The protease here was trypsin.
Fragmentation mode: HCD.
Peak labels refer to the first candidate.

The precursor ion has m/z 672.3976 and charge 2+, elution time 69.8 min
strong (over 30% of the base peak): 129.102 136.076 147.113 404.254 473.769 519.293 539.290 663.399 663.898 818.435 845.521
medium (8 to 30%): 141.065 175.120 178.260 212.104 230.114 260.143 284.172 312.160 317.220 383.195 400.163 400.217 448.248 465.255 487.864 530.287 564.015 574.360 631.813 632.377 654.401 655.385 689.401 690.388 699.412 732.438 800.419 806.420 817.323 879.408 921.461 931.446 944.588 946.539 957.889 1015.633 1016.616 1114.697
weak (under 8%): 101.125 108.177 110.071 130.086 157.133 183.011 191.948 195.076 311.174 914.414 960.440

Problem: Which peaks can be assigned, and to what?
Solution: 147.113 = y1 +K; 448.248 = y4 +SVD; 845.521 = y8; 944.588 = y9 +V; 1015.633 = y10 +A; 1114.697 = y11 +V; 230.114 = b2 +QT; 400.217 = b4 +VA; 655.385 = b7 +VGV; 129.102 = y1-H2O; 130.086 = y1-NH3; 212.104 = b2-H2O; 311.174 = b3-H2O; 312.160 = b3-NH3; 383.195 = b4-NH3; 539.290 = b6-NH3; 663.399 = parent-H2O^2; 663.898 = parent-NH3^2

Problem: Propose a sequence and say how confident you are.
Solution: QTVAVGVIKSVDK
Estimated confidence: high, 99%

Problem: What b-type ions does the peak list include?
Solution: b2, b4 and b7.

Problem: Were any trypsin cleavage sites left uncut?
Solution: The number of missed sites is 1: after K9.

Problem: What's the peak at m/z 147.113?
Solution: Ion: y1. m/z: 147.113. Corresponds to the last residue (K), charge 1+.

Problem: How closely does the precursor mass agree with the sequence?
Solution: The m/z should be 672.3983 in theory, so the error is -1.0 ppm.